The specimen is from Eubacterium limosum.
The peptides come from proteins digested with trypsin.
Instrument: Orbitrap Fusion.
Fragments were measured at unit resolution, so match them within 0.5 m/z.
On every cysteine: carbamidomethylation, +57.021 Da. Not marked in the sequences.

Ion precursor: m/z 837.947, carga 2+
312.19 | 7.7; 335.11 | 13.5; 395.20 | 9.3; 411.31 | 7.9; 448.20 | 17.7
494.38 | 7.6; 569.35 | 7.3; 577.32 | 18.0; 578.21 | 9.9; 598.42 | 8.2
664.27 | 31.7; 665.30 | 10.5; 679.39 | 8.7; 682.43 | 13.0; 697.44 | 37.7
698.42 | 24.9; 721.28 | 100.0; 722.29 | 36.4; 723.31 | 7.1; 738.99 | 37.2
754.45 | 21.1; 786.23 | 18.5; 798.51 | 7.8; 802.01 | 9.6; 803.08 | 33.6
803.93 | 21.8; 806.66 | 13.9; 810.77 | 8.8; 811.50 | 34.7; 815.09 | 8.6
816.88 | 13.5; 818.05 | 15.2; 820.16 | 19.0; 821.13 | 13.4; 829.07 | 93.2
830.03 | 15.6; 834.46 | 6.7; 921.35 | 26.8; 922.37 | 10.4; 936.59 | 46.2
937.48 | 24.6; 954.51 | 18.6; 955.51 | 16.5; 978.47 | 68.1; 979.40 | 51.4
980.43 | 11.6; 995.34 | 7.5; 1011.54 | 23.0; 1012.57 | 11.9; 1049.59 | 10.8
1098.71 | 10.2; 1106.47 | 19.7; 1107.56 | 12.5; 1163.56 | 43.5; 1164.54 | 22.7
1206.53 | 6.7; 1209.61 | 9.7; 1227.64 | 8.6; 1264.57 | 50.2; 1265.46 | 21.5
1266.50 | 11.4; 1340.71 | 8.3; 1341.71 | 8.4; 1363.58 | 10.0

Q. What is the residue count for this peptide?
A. It has 17 residues.

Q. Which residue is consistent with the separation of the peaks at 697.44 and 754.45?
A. The residue matching the gap of 57.01 is glycine (G), residue mass 57.02.

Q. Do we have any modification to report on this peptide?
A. No.

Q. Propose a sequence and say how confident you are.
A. VVLVTGGAGSIGSELCR [confident, 99%]

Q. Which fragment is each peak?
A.
335.11	y2
448.20	y3
577.32	y4
664.27	y5
721.28	y6
834.46	y7
921.35	y8
978.47	y9
1049.59	y10
1106.47	y11
1163.56	y12
1264.57	y13
1363.58	y14
682.43	y14 2+
738.99	y15 2+
312.19	b3
411.31	b4
569.35	b6
697.44	b8
754.45	b9
954.51	b11
1011.54	b12
1098.71	b13
1227.64	b14
1340.71	b15
494.38	b5-H2O
679.39	b8-H2O
936.59	b11-H2O
1209.61	b14-H2O
598.42	a7
829.07	precursor-H2O 2+
665.30	y5 M+1
722.29	y6 M+1
922.37	y8 M+1
937.48	b11-H2O M+1
979.40	y9 M+1
1012.57	b12 M+1
1107.56	y11 M+1
1164.54	y12 M+1
1265.46	y13 M+1
1341.71	b15 M+1

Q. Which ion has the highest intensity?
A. The signal at m/z 721.28 corresponds to y6, namely the last 6 residues (GSELCR), charge 1+.

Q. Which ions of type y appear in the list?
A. y2, y3, y4, y5, y6, y7, y8, y9, y10, y11, y12, y13, y14 and y15.